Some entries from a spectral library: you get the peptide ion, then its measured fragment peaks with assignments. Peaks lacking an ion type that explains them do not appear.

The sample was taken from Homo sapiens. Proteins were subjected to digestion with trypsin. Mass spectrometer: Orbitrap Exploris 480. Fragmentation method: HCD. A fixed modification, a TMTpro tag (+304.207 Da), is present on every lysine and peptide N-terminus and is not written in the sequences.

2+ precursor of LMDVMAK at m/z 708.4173
305.215|76.9 [intact tag], 346.142|7.2 [MDV internal], 390.304|29.9 [a1], 418.299|48.0 [b1], 451.320|48.5 [y1]
504.344|5.8 [y2-H2O], 522.357|30.8 [y2], 549.338|18.4 [b2], 653.398|25.7 [y3], 664.366|100.0 [b3]
735.437|9.2 [y4-NH3], 752.464|18.9 [y4], 763.434|42.4 [b4], 894.475|30.5 [b5], 965.505|10.2 [b6]
998.534|13.4 [y6]
Confidence in the match: 99%

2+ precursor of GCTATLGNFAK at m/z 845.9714
120.081|41.0 [imm(F)], 305.215|100.0 [intact tag], 362.235|12.7 [b1], 451.320|57.7 [y1], 465.242|13.8 [b2]
522.357|27.2 [y2], 566.292|25.8 [b3], 637.330|27.7 [b4], 669.425|19.6 [y3], 720.363|16.6 [b5-H2O]
738.377|50.3 [b5], 823.460|15.0 [y5-NH3], 840.490|19.9 [y5], 851.460|22.9 [b6], 908.485|17.9 [b7]
1022.524|29.1 [b8], 1169.583|15.2 [b9]
Confidence in the match: 99%

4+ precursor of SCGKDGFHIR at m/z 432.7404
110.071|100.0 [imm(H)], 112.087|5.2 [imm(R-NH3)], 120.081|74.9 [imm(F)], 158.093|7.5 [y1-NH3], 175.119|64.1 [y1]
213.135|31.5 [y3^2], 223.155|12.0 [HI-CO internal], 251.150|8.1 [HI internal], 271.176|5.6 [y2-NH3], 285.135|5.3 [FH internal]
286.669|4.9 [y4^2], 288.203|42.9 [y2], 305.215|50.7 [intact tag], 315.180|5.3 [y5^2], 342.156|8.9 [GFH internal]
364.253|3.5 [a1], 392.246|23.8 [b1], 408.235|8.8 [y3-NH3], 425.262|45.0 [y3], 457.183|3.4 [DGFH internal]
467.261|4.4 [a2], 492.793|15.3 [b4^2], 495.256|13.6 [b2], 550.306|7.8 [b5^2], 552.276|8.5 [b3]
572.330|10.5 [y4], 578.817|9.2 [b6^2], 605.359|3.1 [GKD internal], 612.326|4.0 [y5-NH3], 629.352|32.8 [y5]
744.379|18.7 [y6]
Confidence in the match: 99%

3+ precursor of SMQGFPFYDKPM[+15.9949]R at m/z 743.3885
112.087|11.5 [imm(R-NH3)], 120.081|100.0 [imm(F)], 136.076|20.9 [imm(Y)], 175.119|57.5 [y1], 305.215|72.5 [intact tag]
355.209|39.0 [y3-CH4SO], 392.247|44.0 [b1], 495.294|11.3 [a2], 523.287|36.0 [b2], 651.346|33.2 [b3]
708.368|90.3 [b4], 722.055|24.8 [parent-CH4SO^3], 787.511|71.6 [y4-CH4SO], 827.441|53.6 [a5], 855.436|75.7 [b5]
902.538|11.9 [y5-CH4SO], 955.521|15.5 [PFYDK internal], 1052.576|17.1 [PFYDKP internal], 1065.603|14.2 [y6-CH4SO], 1099.555|10.7 [b7]
1212.671|12.5 [y7-CH4SO], 1309.724|96.7 [y8-CH4SO], 1377.648|19.4 [b9], 1513.816|23.5 [y10-CH4SO]
Confidence in the match: 99%